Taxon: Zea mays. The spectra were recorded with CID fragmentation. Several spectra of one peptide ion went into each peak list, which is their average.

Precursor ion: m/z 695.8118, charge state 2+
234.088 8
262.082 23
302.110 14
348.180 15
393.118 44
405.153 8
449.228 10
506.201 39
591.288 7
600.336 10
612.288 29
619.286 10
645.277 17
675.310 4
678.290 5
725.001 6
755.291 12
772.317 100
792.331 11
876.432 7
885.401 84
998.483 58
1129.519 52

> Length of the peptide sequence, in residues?
A total of 11 residues.

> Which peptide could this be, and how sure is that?
TC[Carbamidomethyl]MLIC[Carbamidomethyl]YTSNK - near certain

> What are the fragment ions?
772.317 y6; 885.401 y7; 998.483 y8; 1129.519 y9; 393.118 b3; 506.201 b4; 612.288 y5; 262.082 b2; 645.277 y10++; 348.180 y3; 755.291 y6-NH3; 619.286 b5; 449.228 y4; 234.088 a2; 405.153 int. C[Carbamidomethyl]ML; 591.288 a5

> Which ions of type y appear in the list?
y3, y4, y5, y6, y7, y8, y9 and y10.

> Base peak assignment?
m/z 772.317, ion y6, the last 6 residues (CYTSNK), charge 1+.

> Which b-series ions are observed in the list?
b2, b3, b4 and b5.